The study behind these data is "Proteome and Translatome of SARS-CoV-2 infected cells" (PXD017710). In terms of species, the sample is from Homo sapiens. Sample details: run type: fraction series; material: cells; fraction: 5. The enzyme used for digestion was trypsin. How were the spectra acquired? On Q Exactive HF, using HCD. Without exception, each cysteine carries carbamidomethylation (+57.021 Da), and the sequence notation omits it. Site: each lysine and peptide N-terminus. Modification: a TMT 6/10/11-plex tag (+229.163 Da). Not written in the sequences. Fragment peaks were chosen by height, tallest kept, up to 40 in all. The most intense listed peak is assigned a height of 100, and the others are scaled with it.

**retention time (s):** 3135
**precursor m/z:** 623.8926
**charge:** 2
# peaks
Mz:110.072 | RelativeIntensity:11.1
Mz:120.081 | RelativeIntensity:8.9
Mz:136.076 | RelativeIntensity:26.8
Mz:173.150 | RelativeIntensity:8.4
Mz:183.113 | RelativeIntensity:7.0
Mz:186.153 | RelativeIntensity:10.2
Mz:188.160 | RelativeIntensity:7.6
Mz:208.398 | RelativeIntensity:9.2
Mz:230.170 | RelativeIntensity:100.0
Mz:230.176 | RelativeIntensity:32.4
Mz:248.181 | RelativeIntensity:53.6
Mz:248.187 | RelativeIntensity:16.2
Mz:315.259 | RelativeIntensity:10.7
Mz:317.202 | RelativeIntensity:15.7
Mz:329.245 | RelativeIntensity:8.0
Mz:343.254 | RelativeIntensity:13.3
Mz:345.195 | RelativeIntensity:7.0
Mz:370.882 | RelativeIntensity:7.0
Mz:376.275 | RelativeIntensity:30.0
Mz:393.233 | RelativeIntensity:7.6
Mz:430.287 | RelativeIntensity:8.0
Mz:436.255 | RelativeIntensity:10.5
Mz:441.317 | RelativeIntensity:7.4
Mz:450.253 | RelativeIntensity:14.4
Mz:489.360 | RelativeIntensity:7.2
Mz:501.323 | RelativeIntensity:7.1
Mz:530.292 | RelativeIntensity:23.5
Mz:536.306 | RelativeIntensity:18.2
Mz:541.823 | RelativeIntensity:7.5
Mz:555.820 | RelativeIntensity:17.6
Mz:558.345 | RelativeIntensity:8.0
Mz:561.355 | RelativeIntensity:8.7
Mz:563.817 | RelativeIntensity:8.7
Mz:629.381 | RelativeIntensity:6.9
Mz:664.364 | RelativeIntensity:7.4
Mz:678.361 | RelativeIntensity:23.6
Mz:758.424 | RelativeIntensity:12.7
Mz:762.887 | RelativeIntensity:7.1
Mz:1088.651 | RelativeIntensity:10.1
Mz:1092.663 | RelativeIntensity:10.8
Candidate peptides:
  SLAGAELK (prob. 99%)
Chemical formula: C50[13C]8H101N11[15N]2O16; Error: +0.7 ppm; Share of listed intensity explained: 32%; Source protein: Sulfhydryl oxidase 2 (QSOX2, Q6ZRP7); Residues: 344-351; Taxon: Homo sapiens
Fragment ions:
m/z 230.170: cleaved tag
m/z 376.275: y1
m/z 317.202: b1
m/z 758.424: b6
m/z 430.287: b2
m/z 558.345: b4
m/z 489.360: y2
m/z 501.323: b3
m/z 629.381: b5